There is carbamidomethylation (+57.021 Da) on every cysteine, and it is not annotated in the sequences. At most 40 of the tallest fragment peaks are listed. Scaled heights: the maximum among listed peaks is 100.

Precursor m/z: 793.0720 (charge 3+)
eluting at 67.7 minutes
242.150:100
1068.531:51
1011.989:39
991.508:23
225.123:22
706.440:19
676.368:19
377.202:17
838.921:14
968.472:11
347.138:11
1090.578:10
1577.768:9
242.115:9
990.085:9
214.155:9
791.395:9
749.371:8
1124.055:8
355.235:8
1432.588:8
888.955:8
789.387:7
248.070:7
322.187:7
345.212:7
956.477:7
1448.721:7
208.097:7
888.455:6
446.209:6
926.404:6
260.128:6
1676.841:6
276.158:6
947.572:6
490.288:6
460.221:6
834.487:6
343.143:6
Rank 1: LQISCVVEDDKVSIDWLTEK, probability 0.99
Explained intensity: 79% | Backbone bonds with an ion: 14 of 19 | Protein match: Elongation factor 1-delta (PSYICH_LOCUS4409, A0A9P0CMZ4) | Precursor neutral mass: 2376.194 Da | Residues the ladder does not order: L1-Q2, D9-K11, S13-I14, E19-K20
Marked peaks: 276.158 y2+; 377.202 y3+; 490.288 y4+; 676.368 y5+; 791.395 y6+; 991.508 y8+; 1090.578 y9+; 1448.721 y12+; 1577.768 y13+; 789.387 y13++; 1676.841 y14+; 838.921 y14++; 888.455 y15++; 968.472 y16++; 1011.989 y17++; 1068.531 y18++; 242.150 b2+; 355.235 b3+; 1124.055 y19-NH3++; 225.123 b2-NH3+; 214.155 a2+; 248.070 SC internal; 347.138 SCV internal; 446.209 SCVV internal; 460.221 ISCV internal; 888.955 y15++ M+1

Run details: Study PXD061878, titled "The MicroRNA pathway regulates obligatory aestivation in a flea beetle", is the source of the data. The material is from Psylliodes chrysocephalus. Experimental condition: material: whole body, adult females (pool of 4). The digesting enzyme was trypsin. Precursors were fragmented using HCD; instrument: Q Exactive.